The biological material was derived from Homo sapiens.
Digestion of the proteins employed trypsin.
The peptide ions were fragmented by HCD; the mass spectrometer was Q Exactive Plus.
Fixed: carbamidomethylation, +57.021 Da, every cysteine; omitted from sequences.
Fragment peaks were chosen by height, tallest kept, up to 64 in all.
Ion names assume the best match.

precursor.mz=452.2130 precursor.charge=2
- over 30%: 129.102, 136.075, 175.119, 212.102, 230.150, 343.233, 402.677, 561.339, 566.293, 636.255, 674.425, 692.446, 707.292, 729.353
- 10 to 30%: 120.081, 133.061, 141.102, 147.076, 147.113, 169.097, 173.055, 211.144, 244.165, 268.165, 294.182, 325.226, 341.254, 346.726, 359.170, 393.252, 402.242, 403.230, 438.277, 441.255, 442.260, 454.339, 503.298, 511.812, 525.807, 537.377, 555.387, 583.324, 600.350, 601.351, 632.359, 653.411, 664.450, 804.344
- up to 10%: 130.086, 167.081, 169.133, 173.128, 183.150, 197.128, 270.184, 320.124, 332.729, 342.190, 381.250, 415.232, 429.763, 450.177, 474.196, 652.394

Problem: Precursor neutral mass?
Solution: Result 902.411 Da; calc: (m/z − 1.00728) × 2.

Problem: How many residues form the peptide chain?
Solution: It contains 7 residues.

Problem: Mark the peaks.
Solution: 175.119 [y1 +R], 450.177 [y3 +CD], 636.255 [y4 +W], 707.292 [y5 +A], 804.344 [y6 +P], 402.677 [y6 2+], 197.128 [b2 +VP], 268.165 [b3 +A], 169.133 [a2]

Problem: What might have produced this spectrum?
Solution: VPAWCDR 90%

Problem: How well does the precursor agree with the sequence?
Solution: Error +5.1 ppm vs. calculated m/z 452.2107.